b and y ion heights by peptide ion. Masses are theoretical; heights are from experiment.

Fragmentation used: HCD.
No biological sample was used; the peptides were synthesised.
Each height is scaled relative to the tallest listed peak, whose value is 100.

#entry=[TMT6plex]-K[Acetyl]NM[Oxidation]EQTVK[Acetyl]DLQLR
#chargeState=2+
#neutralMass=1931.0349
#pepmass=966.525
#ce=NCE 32
175.119[31] (y1)
288.203[6] (y2)
400.276[50] (b1)
416.262[7] (y3)
510.255[3] (b6++)
514.319[23] (b2)
529.346[100] (y4)
644.373[13] (y5)
661.354[4] (b3)
790.397[6] (b4)
814.478[16] (y6)
913.547[15] (y7)
918.455[7] (b5)
1014.594[12] (y8)
1019.503[4] (b6)
1118.571[10] (b7)
1142.653[14] (y9)
1271.695[12] (y10)
1288.677[4] (b8)
1403.704[8] (b9)
1532.774[3] (y12)

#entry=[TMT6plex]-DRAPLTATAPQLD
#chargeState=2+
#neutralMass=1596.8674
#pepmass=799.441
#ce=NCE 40
134.045[31] (y1)
247.129[24] (y2)
345.197[20] (b1)
375.187[10] (y3)
442.264[29] (b6++)
472.240[38] (y4)
477.782[51] (b7++)
501.298[35] (b2)
528.306[100] (b8++)
563.825[64] (b9++)
572.335[13] (b3)
612.351[35] (b10++)
676.380[39] (b11++)
782.472[10] (b5)
883.520[10] (b6)
954.557[16] (b7)
1055.605[31] (b8)
1126.642[25] (b9)
1351.753[6] (b11)

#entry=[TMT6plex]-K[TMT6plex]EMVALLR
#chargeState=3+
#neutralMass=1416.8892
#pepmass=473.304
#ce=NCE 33
175.119[86] (y1)
288.203[9] (y2)
294.218[15] (b1++)
358.739[29] (b2++)
401.287[5] (y3)
424.259[18] (b3++)
472.324[11] (y4)
473.793[48] (b4++)
509.312[100] (b5++)
565.854[89] (b6++)
571.393[11] (y5)
622.396[26] (b7++)
702.433[13] (y6)
831.476[8] (y7)
1017.617[2] (b5)
1130.701[2] (b6)

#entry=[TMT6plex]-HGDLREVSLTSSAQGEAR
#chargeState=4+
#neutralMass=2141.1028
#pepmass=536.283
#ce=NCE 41
175.119[31] (y1)
246.156[59] (y2)
280.643[2] (y5++)
367.229[11] (b1)
375.199[15] (y3)
404.735[8] (b5++)
424.251[2] (b2)
432.220[69] (y4)
446.584[2] (b10+++)
469.256[18] (b6++)
518.790[16] (b7++)
539.278[81] (b3)
560.279[60] (y5)
562.307[100] (b8++)
618.849[47] (b9++)
631.316[35] (y6)
652.362[6] (b4)
669.372[17] (b10++)
712.888[16] (b11++)
718.348[22] (y7)
756.404[9] (b12++)
805.380[20] (y8)
906.428[5] (y9)
1123.606[3] (b8)

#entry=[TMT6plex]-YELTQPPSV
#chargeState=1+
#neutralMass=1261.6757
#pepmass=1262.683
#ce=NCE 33
205.118[2] (y2)
302.171[14] (y3)
393.234[12] (b1)
399.224[60] (y4)
522.276[43] (b2)
635.360[37] (b3)
736.408[52] (b4)
864.466[100] (b5)
961.519[7] (b6)
1145.604[1] (b8)

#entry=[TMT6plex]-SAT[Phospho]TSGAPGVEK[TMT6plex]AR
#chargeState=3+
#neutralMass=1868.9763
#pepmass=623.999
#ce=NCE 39
175.119[53] (y1)
246.156[6] (y2)
302.211[20] (y3++)
317.202[19] (b1)
388.239[18] (b2)
416.266[4] (y5++)
444.777[4] (y6++)
493.303[100] (y7++)
528.822[10] (y8++)
557.333[17] (y9++)
600.849[24] (y10++)
651.372[38] (y11++)
732.457[10] (y4)
831.525[5] (y5)
888.546[15] (y6)
985.599[52] (y7)
1200.690[5] (y10)

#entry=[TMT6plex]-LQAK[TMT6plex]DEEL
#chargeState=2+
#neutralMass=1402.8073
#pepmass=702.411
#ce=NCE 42
132.102[4] (y1)
343.254[94] (b1)
450.308[8] (b4++)
471.313[100] (b2)
507.821[92] (b5++)
542.350[43] (b3)
572.342[32] (b6++)
636.864[21] (b7++)
862.472[21] (y5)
933.509[34] (y6)
1061.568[22] (y7)

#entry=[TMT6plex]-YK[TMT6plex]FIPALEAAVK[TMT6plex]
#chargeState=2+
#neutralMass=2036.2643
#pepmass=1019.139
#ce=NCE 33
376.276[90] (y1)
393.234[11] (b1)
475.344[35] (y2)
546.381[22] (y3)
617.418[26] (y4)
710.934[18] (b8++)
746.461[31] (y5)
750.491[30] (b2)
781.971[26] (b10++)
823.026[15] (y11++)
831.505[15] (b11++)
897.560[51] (b3)
1027.635[100] (y8)
1140.719[14] (y9)
1178.734[8] (b6)
1287.787[16] (y10)
1291.818[8] (b7)
1420.860[15] (b8)
1491.898[14] (b9)
1562.935[14] (b10)
1662.003[14] (b11)

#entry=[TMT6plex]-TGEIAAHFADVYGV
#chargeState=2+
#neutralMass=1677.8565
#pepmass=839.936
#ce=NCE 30
338.171[2] (y3)
455.253[22] (b7++)
517.282[2] (b3)
528.787[15] (b8++)
564.306[13] (b9++)
621.819[100] (b10++)
630.366[2] (b4)
671.354[29] (b11++)
701.403[4] (b5)
752.885[7] (b12++)
772.440[14] (b6)
781.396[5] (b13++)
909.499[5] (b7)
1056.568[1] (b8)

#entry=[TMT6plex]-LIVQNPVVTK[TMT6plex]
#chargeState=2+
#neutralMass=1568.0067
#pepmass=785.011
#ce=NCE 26
343.254[49] (b1)
376.276[21] (y1)
456.338[58] (b2)
477.323[38] (y2)
555.407[45] (b3)
576.392[26] (y3)
675.460[6] (y4)
683.465[47] (b4)
772.513[100] (y5)
797.508[78] (b5)
886.556[39] (y6)
993.629[18] (b7)
1014.615[47] (y7)
1092.698[26] (b8)
1113.683[42] (y8)
1193.745[11] (b9)
1226.767[28] (y9)

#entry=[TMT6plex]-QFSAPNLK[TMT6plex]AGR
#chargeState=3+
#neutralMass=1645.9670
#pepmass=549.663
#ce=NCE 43
120.081[25] (imm F)
175.119[49] (y1)
232.140[14] (y2)
303.178[20] (y3)
330.721[5] (y4++)
358.229[100] (b1)
387.263[9] (y5++)
444.285[4] (y6++)
492.811[41] (y7++)
505.297[50] (b2)
528.330[14] (y8++)
571.846[18] (y9++)
592.329[75] (b3)
645.380[39] (y10++)
660.435[10] (y4)
663.366[69] (b4)
672.906[10] (b8++)
708.424[2] (b9++)
736.935[12] (b10++)
760.419[2] (b5)
773.519[4] (y5)
874.462[15] (b6)
887.562[4] (y6)
984.615[36] (y7)
987.546[12] (b7)
1055.652[9] (y8)
1142.684[14] (y9)
1289.753[11] (y10)

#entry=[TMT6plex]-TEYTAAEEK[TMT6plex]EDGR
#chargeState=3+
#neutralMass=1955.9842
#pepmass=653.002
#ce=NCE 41
175.119[28] (y1)
232.140[100] (y2)
331.218[8] (b1)
347.167[6] (y3)
417.238[7] (y5++)
460.260[26] (b2)
481.759[4] (y6++)
546.280[7] (y7++)
581.799[3] (y8++)
617.317[2] (y9++)
623.324[12] (b3)
667.841[6] (y10++)
724.371[17] (b4)
741.398[3] (b9++)
749.373[3] (y11++)
795.409[13] (b5)
805.919[4] (b10++)
813.894[3] (y12++)
833.468[3] (y5)
863.433[18] (b11++)
866.446[7] (b6)
995.488[5] (b7)
1124.531[3] (b8)
1233.627[3] (y9)